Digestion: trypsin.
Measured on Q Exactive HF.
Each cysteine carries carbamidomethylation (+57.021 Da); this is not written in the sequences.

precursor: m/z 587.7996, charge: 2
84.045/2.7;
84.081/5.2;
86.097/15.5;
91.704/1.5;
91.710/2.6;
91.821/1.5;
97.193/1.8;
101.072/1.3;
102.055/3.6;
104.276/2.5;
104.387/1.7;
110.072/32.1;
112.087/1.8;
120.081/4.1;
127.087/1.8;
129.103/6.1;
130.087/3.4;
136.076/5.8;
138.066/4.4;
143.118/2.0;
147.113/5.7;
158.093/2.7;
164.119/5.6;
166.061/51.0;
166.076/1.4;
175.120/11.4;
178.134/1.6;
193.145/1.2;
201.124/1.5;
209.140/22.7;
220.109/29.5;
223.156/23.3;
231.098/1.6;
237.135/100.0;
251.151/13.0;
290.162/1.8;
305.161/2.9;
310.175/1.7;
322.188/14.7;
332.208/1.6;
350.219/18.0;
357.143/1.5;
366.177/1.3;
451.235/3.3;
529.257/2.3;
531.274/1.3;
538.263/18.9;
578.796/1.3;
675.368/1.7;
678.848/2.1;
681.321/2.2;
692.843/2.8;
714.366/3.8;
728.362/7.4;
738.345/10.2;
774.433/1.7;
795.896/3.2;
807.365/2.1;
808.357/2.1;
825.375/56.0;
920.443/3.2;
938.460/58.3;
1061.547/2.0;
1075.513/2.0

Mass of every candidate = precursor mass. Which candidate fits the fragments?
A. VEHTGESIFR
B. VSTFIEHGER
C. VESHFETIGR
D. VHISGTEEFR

Answer: D
A count of matched b and y ions gives 5 for A, 3 for B, 3 for C and 11 for D.

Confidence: 99%
Matched peaks: y1 at 175.120, y2 at 322.188, y3 at 451.235, y5 at 681.321, y6 at 738.345, y7 at 825.375, y8 at 938.460, y9 at 1075.513, y9(2+) at 538.263, b2 at 237.135, b3 at 350.219, y1-17 at 158.093, y2-17 at 305.161, y7-18 at 807.365, y8-18 at 920.443, y9-18(2+) at 529.257, b3-18 at 332.208, a2 at 209.140, p-18(2+) at 578.796, internal IS at 201.124, internal HI-28 at 223.156, internal TE at 231.098, internal HI at 251.151, imm E-18 at 84.045, imm L/I at 86.097, imm E at 102.055, imm H at 110.072, imm R-17 at 112.087, imm F at 120.081